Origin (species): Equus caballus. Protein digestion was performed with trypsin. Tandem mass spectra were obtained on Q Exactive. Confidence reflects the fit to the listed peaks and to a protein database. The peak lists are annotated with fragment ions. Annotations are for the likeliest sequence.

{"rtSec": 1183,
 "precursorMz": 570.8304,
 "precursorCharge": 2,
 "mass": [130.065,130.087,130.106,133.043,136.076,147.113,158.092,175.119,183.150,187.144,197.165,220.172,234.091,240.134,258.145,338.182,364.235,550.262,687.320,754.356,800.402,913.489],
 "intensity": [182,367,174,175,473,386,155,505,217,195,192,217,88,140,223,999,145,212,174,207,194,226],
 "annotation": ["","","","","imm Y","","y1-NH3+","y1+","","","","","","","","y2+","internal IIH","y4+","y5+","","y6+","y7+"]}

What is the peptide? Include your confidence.
KVIIHPDYR (very high, 99%)

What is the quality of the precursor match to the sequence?
The expected m/z is 570.8298, making the error +1.0 ppm.

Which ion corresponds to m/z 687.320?
At m/z 687.320: y5+, corresponding to the last 5 residues (HPDYR), charge 1+.

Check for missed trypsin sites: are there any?
Yes, 1: after K1.